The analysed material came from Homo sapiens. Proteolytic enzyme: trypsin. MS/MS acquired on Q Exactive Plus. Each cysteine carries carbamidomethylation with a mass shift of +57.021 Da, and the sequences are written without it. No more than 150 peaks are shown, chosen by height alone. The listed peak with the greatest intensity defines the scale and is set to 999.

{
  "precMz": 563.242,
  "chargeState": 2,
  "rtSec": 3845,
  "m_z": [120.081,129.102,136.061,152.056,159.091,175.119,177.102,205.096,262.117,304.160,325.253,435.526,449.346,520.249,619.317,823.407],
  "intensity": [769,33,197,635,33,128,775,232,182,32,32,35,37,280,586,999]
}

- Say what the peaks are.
  y1 +R at 175.12, y2 +E at 304.16, b2 +GF at 205.10, b3 +G at 262.12, y4-H3PO4 at 520.25, y5-H3PO4 at 619.32, y7-H3PO4 at 823.41, a2 at 177.10, imm. F at 120.08

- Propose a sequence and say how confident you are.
  * GFGFVS[Phospho]FER | 99%

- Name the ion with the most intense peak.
  m/z 823.407: y7-H3PO4, the last 7 residues (GFVSFER), charge 1+ after loss of phosphoric acid.

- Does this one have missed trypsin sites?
  Missed cleavages: none.

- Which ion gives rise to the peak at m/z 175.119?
  Identity of m/z 175.119: y1 - the last residue (R), charge 1+.